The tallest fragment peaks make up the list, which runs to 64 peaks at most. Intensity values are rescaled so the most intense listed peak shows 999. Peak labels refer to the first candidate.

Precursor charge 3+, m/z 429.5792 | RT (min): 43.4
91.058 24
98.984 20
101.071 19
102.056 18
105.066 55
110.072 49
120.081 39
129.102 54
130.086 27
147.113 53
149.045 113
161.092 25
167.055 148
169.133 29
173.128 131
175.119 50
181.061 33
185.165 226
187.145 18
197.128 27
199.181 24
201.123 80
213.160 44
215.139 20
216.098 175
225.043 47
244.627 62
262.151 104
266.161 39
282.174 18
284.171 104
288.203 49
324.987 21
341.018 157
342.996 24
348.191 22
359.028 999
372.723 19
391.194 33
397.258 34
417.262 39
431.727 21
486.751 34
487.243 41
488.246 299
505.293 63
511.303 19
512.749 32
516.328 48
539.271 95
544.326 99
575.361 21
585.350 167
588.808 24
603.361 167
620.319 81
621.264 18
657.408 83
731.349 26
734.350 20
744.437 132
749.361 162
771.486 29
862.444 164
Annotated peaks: immonium E (102.056), immonium F (120.081), y1 (175.119), y4(2+) (244.627), y2 (262.151), y3 (391.194), b3 (417.262), y4 (488.246), b4 (516.328), b5-18 (585.350), b5 (603.361)
Peptide: RFIVSPVPESR
Probability: 0.99
Chemical formula: C58H95N17O16
Intensity explained: 20%
Protein match: Serine/threonine-protein kinase WNK1 (Wnk1, P83741)
Residues: 1252-1262
Organism: Mus musculus
Precursor neutral mass: 1285.716 Da
Residues the ladder does not order: R1-I3, P6-V7
Probable second peptide in the scan: LVSQIEDAMRK/3 at m/z 430.57, with y1 (147.113), b2 (213.160), y4 (505.293), y5 (620.319), y6 (749.361), y7 (862.444)

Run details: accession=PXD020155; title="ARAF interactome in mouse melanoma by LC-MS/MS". The sample analysed here came from Mus musculus. Sample conditions: strain: NRAS-mutated mouse melanoma cells; material: cultured melanoma cells; medium: HAM F-12 with 10% fetal bovine serum; extract: anti-ARAF immunoprecipitation, on-bead tryptic digest. The digest was prepared with trypsin. Fragmentation by HCD; spectra measured on Q Exactive HF-X.